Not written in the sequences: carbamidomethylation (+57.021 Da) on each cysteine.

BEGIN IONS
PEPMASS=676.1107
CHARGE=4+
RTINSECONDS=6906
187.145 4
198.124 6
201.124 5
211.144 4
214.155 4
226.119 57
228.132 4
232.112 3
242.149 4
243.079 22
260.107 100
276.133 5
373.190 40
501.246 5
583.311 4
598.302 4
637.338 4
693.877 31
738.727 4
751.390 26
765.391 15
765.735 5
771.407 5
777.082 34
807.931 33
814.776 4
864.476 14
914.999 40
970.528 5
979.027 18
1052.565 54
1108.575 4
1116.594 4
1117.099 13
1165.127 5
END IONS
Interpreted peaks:
ion	m/z
b2	260.107
internal PQ	226.119
y18²⁺	1052.565
b3	373.190
y16²⁺	914.999
y20³⁺	777.082
y14²⁺	807.931
y12²⁺	693.877
y13²⁺	751.390
b2-NH3	243.079
y17²⁺	979.027
y15²⁺	864.476
internal PQ-CO	198.124
internal PQFQ	501.246
y20²⁺	1165.127
internal QF	276.133
y21³⁺	814.776
b5	598.302
y10-H2O	1108.575
internal LP	211.144
internal QL	242.149
y19²⁺	1116.594
internal QL-CO	214.155
y11²⁺	637.338
a2	232.112
Best match: MQLPQFQTLIDIFKRSTSTFGSR, secure, 99%
Modified residues: none; Calculated mass: 2700.4058 Da; Neutral mass: 2700.414 Da; Order taken from the database: M1-Q2, F13-R23

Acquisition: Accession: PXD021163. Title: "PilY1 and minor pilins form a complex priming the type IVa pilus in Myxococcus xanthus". organism=Myxococcus xanthus DK 1622. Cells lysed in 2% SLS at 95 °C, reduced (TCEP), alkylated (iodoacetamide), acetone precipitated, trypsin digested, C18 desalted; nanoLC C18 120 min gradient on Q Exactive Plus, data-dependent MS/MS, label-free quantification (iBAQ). Conditions of this sample: strain: DK1622 derivative. The digest was prepared with trypsin.